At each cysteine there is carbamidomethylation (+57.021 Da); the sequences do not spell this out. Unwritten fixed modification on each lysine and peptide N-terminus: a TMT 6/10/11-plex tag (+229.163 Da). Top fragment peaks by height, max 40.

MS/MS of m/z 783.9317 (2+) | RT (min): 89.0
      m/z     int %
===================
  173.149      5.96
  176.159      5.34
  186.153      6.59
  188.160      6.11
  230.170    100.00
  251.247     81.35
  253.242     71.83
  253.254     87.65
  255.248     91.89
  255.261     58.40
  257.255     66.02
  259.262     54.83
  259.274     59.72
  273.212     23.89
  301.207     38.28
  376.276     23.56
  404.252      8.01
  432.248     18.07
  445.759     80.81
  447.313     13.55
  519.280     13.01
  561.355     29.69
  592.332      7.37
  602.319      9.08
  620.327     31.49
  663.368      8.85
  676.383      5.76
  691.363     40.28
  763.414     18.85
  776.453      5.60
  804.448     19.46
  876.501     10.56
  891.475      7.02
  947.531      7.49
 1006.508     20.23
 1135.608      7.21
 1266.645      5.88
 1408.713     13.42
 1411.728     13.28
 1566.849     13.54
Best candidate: AMSTALSDNAK (0.99)
Calculated mass: 1565.8489 Da
Precursor error: -0.0 ppm
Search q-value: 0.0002
Order taken from the database: none
Peak labels:
230.17,cleaved tag
691.36,b5
301.21,b1
620.33,b4
561.36,y3
273.21,a1
376.28,y1
1006.51,b8
804.45,b6
763.41,y5
432.25,b2
447.31,y2
1566.85,precursor
519.28,b3
876.50,y6
602.32,b4-H2O
663.37,a5
404.25,a2
947.53,y7
592.33,a4
1135.61,y9
891.48,b7
1266.65,y10
676.38,y4
776.45,a6

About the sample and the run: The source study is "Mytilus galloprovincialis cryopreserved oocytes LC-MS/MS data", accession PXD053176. The sample was obtained from Mytilus galloprovincialis. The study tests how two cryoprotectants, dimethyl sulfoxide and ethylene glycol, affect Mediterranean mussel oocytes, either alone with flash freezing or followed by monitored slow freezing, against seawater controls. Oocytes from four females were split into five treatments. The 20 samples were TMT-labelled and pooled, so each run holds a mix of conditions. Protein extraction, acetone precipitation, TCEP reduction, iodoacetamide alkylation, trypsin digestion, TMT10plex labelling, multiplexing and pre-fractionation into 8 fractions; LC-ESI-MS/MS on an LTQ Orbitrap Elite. Recorded for this sample: material: oocytes; multiplexed conditions: seawater control, DMSO 1.5 M, ethylene glycol 1.5 M, each cryoprotectant with flash freezing or monitored slow freezing; fraction: 5. Protease: trypsin. The spectra were recorded on LTQ Orbitrap Elite.